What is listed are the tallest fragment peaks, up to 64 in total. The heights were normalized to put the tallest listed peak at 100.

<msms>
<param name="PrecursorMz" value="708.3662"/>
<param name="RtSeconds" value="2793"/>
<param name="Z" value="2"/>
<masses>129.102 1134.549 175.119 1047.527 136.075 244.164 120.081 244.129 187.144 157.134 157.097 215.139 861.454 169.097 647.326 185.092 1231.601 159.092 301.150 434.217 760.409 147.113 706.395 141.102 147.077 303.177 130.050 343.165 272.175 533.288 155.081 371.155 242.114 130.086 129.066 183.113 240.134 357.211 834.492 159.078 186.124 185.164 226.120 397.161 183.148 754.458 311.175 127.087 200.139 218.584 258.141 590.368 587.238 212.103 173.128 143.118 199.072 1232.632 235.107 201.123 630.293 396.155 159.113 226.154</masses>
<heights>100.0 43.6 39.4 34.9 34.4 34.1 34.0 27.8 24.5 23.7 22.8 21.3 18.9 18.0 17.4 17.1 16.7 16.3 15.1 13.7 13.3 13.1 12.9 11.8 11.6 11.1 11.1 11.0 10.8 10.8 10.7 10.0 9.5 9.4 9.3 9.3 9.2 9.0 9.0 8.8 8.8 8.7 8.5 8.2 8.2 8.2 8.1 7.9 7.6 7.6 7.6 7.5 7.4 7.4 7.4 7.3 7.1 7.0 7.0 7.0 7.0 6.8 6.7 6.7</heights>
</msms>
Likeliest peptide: ALPSGETLNVMQR 99%
Precursor mass error: -4.2 ppm; Explained intensity: 28%; Residues the ladder does not order: A1-L2, G5-E6
Assigned peaks: 175.119 (y_1); 303.177 (y_2); 434.217 (y_3); 533.288 (y_4); 647.326 (y_5); 760.409 (y_6); 861.454 (y_7); 1047.527 (y_9); 1134.549 (y_10); 1231.601 (y_11); 630.293 (y_5-NH3); 157.134 (a_2); 242.114 (PSG internal); 371.155 (PSGE internal)

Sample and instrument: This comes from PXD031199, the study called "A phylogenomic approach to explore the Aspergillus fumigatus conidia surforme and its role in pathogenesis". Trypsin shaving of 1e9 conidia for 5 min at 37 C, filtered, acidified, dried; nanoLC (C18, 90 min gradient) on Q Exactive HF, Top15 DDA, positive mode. Sample details: material: conidial surface peptides (trypsin shaving); medium: potato dextrose agar. The peptides result from digestion with trypsin. The instrument used was Q Exactive HF.